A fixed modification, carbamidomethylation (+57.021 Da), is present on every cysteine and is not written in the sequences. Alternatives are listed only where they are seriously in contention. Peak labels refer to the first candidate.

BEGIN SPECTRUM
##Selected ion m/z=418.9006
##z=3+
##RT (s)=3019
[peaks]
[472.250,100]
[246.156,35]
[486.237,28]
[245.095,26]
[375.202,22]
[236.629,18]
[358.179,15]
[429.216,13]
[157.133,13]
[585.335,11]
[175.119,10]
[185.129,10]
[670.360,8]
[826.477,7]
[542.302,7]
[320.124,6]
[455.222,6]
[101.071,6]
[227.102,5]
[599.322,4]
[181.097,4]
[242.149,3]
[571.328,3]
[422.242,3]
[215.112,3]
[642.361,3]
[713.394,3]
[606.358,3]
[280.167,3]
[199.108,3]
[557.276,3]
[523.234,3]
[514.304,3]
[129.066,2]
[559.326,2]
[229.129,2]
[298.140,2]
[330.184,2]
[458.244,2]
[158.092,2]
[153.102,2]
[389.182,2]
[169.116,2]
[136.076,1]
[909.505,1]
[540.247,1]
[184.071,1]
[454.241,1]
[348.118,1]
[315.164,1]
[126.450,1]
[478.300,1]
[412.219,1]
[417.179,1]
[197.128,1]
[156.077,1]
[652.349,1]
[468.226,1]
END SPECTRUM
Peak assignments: y1 +R at 175.12, y2 +A at 246.16, y3 +E at 375.20, y4 +P at 472.25, y4(2+) at 236.63, y5 +I at 585.34, y6 +Q at 713.39, y7 +L at 826.48, b2 +LA at 185.13, b4 +PM[Oxidation] at 429.22, b5 +L at 542.30, b6 +Q at 670.36, y1-NH3 at 158.09, y2-NH3 at 229.13, y4-H2O at 454.24, y4-NH3 at 455.22, b5-CH4SO at 478.30, b6-CH4SO at 606.36, b6-H2O at 652.35, a2 at 157.13, a5 at 514.30, a6 at 642.36, int(PE-CO) at 199.11, int(PE) at 227.10, int(LQ) at 242.15, int(PM[Oxidation]) at 245.10, int(PEA) at 298.14, int(PM[Oxidation]L) at 358.18, int(M[Oxidation]LQ) at 389.18, int(PM[Oxidation]LQ) at 486.24, int(PM[Oxidation]LQI) at 599.32, immonium Q at 101.07
Proposed peptide: LAPM[Oxidation]LQIPEAR (prob. 99%)
PTMs: oxidation on M4
Chemical formula: C55H95N15O16S
Order not fixed by the main ion series: L1-A2, P3-M4

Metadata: Material from Sordaria macrospora was analysed. Digestion: trypsin.